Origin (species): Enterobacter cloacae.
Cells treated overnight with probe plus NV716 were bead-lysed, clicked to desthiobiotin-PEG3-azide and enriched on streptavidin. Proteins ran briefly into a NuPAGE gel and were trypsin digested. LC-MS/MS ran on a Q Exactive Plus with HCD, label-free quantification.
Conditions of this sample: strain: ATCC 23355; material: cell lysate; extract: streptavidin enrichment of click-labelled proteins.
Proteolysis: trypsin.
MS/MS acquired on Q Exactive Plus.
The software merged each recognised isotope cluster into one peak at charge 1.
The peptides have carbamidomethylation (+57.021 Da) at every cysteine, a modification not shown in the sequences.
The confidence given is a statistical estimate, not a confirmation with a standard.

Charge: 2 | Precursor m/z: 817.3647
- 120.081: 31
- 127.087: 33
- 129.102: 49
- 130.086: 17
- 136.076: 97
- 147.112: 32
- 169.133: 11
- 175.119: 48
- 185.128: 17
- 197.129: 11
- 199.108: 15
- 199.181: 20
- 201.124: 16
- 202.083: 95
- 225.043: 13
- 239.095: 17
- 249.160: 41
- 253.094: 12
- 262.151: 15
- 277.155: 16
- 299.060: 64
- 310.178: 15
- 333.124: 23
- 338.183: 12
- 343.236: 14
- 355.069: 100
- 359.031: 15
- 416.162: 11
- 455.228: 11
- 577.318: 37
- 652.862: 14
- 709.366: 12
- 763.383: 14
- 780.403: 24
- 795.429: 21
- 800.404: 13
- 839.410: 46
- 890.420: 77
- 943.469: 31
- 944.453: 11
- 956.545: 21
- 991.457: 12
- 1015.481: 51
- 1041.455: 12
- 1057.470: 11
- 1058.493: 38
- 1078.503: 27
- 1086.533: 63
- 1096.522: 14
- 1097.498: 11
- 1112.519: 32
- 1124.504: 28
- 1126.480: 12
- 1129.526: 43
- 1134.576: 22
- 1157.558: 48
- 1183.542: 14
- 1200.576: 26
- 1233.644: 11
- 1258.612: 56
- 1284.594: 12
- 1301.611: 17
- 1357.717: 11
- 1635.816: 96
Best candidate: SNMTAADYAEK(carb)FSR
How sure: probable
Modifications: carbamylation on K11; Formula: C68H104N20O25S; Theoretical neutral mass: 1632.7202 Da; Bond coverage: 10 of 13; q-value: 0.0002; From protein: Aminodeoxychorismate synthase component 1 (pabB, A0A7H8UKS6); Residues: 175-188; Neutral mass: 1632.715 Da; Stretches of unproven order: S1-N2, E10-F12
Labelled peaks: 175.119 is y1; 262.151 is y2; 709.366 is y5; 780.403 is y6; 943.469 is y7; 1058.493 is y8; 1129.526 is y9; 1200.576 is y10; 1301.611 is y11; 202.083 is b2; 333.124 is b3; 763.383 is y6-NH3; 1041.455 is y8-NH3; 1183.542 is y10-NH3; 1284.594 is y11-NH3; 416.162 is b4-H2O; 120.081 is imm. F; 136.076 is imm. Y